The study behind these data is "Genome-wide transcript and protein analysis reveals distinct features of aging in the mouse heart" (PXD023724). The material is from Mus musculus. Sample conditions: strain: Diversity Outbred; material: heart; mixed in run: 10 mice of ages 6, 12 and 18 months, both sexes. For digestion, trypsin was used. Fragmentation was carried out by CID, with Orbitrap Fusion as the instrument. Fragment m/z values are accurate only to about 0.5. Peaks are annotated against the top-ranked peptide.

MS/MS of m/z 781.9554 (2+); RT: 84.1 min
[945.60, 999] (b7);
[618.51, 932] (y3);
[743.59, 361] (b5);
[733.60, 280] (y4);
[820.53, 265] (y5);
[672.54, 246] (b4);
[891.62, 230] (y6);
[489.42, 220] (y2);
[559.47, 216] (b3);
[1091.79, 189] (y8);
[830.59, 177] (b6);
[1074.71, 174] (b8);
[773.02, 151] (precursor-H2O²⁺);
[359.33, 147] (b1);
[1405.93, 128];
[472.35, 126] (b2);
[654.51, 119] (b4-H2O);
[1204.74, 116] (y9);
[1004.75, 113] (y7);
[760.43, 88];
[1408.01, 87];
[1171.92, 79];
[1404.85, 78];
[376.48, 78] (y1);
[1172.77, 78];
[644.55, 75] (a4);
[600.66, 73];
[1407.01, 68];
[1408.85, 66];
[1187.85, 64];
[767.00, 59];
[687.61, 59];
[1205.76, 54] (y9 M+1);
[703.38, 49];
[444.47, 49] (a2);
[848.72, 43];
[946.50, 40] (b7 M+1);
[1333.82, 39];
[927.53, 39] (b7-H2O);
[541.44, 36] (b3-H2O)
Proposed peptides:
1. [TMT6plex]-ELSLASN[Deamidated]ELK[TMT6plex] (prob. 99%)
Molecular formula: C63[13C]8H121N13[15N]2O23
Theoretical neutral mass: 1561.8969 Da
Precursor mass error: -0.4 ppm
Intensity explained: 84%
Bond coverage: 9 of 9
Protein match: Ribonuclease inhibitor (Rnh1, Q91VI7)
Protein positions: 283-292
Taxon: Mus musculus
Neutral mass: 1561.896 Da
Residues whose order the peaks leave open: none